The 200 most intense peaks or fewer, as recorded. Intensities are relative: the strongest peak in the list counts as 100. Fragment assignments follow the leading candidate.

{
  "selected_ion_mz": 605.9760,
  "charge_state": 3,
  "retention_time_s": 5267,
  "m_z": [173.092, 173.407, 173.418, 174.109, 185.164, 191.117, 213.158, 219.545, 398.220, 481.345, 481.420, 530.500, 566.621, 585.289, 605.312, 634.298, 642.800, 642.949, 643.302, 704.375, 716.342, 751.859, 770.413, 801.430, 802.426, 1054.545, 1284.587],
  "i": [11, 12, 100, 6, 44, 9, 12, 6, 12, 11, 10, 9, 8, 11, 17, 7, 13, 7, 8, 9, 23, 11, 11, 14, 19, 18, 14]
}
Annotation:
y9 1054.545
y10^2 585.289
y11 1284.587
y11^2 642.800
y12^2 716.342
y13^2 751.859
b2 213.158
y11-NH3^2 634.298
a2 185.164
y11^2 13C 643.302
Candidate: VITAFN[Deamidated]DDLNHLDSLK (prob. 90%)
Mods: deamidation on N6 | Molecular formula: C80H126N20O28 | Explained intensity: 37% | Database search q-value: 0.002 | From protein: Beta-globin (Hbbt1, A8DUL0) | Position in protein: 68-83 | Taxon: Mus musculus | Measured neutral mass: 1814.906 Da | Residues whose order the peaks leave open: V1-I2, D8-K16

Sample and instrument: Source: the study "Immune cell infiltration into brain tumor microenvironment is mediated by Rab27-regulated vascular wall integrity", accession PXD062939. The sample was obtained from Mus musculus. The digesting enzyme was trypsin. Instrument of acquisition: Orbitrap Fusion.